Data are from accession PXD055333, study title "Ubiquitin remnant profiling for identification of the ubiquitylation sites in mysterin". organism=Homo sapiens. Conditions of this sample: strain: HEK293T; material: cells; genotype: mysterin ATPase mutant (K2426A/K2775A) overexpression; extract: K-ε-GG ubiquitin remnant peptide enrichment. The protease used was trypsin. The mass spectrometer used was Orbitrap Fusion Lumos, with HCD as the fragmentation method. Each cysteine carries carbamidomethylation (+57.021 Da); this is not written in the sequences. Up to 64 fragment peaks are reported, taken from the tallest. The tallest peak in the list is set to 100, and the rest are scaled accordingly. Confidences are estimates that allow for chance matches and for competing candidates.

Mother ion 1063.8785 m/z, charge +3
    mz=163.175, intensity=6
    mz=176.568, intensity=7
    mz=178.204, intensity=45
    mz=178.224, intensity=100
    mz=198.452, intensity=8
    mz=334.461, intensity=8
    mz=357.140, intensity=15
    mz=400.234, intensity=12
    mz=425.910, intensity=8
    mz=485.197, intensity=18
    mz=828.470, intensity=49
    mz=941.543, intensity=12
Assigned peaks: 400.234 = y4, 828.470 = y8, 941.543 = y9 +L, 357.140 = b4, 485.197 = b6 +AG
Potential peptides: {"[Acetyl]-GEAGAGAGASGGPEASPEAEVVK[GG]LLPFLAPGAR": "60%"}